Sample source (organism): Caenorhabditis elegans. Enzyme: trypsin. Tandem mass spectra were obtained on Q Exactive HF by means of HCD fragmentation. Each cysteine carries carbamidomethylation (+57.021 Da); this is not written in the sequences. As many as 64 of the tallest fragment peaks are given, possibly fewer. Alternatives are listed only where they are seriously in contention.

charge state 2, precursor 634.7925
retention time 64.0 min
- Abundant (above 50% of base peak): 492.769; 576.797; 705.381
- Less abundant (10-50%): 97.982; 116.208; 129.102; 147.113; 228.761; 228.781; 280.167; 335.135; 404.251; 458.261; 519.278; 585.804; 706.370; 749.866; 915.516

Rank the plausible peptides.
EGS[Phospho]PLSVDKEK
Certainty: high

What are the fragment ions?
129.102 (y1-H2O+), 147.113 (y1+), 404.251 (y3+), 458.261 (y8++), 492.769 (y9-H3PO4++), 519.278 (y4+), 585.804 (precursor-H3PO4++), 705.381 (y6+), 915.516 (y8+)

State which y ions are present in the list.
y1, y3, y4, y6 and y8.

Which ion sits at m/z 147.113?
mz=147.113; ion=y1+; description=the last residue (K), charge 1+